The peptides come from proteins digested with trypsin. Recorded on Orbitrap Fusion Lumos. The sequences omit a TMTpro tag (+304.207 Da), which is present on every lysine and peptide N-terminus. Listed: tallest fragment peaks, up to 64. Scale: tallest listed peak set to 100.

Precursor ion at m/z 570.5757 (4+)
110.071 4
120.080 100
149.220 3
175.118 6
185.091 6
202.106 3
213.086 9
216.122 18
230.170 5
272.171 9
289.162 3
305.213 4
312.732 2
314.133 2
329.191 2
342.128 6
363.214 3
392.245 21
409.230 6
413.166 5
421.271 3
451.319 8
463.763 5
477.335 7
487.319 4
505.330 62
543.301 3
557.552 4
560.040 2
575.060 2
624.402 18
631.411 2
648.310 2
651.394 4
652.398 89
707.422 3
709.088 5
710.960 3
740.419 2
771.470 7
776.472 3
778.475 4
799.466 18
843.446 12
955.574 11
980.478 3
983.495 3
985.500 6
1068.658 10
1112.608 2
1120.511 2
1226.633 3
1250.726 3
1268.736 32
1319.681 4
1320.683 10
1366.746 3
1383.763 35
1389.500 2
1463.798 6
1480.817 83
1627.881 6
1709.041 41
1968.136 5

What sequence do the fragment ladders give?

Charge 4+ and m/z 570.5757 put the neutral mass of the precursor at 2278.274 Da.

Beginning at water plus a proton (19.018), read the y ions from the C-terminus:
y1 175.118: +156.100 = R
y2 272.171: +97.053 = P
y3 409.230: +137.059 = H
y5 955.574: +546.344 = a gap, perhaps K(+304.21) + N
y6 1068.658: +113.084 = L/I
y8 1268.736: +200.078 = a gap, perhaps A + E, or C + P
y9 1383.763: +115.027 = D
y10 1480.817: +97.054 = P
y11 1627.881: +147.064 = F
Beyond the last y ion, up to the whole peptide (MH+): 651.40 = a stretch that the mass alone does not identify

b series, read from the N-terminus, starting from a proton (1.007):
b1 392.245: +391.238 = S with the terminal +304.21
b2 505.330: +113.085 = L/I
b3 652.398: +147.068 = F
b4 799.466: +147.068 = F

From these steps alone: SLFFPD(200.078 Da)L(546.344 Da)HPR. L stands for leucine or isoleucine, which have the same mass.

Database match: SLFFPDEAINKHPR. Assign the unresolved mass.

200.078 Da is EA, whose residues add up to 200.080.
546.344 Da is NK(tmtpro), whose residues add up to 546.345.
The peptide's calculated mass is 2278.272 Da.

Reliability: secure, 99%
Ions assigned: 175.118 y1+ +R | 272.171 y2+ +P | 409.230 y3+ +H | 421.271 y4++ +K | 955.574 y5+ +N | 1068.658 y6+ +I | 1268.736 y8+ +EA | 1383.763 y9+ +D | 1480.817 y10+ +P | 1627.881 y11+ +F | 543.301 y11+++ | 392.245 b1+ +S | 505.330 b2+ +L | 652.398 b3+ +F | 799.466 b4+ +F | 1250.726 y8-H2O+ | 1366.746 y9-NH3+ | 1463.798 y10-NH3+ | 487.319 b2-H2O+ | 477.335 a2+ | 624.402 a3+ | 771.470 a4+ | 185.091 internal PD-CO | 213.086 internal PD | 342.128 internal PDE | 413.166 internal PDEA | 110.071 Imm-H | 120.080 Imm-F | 305.213 intact tag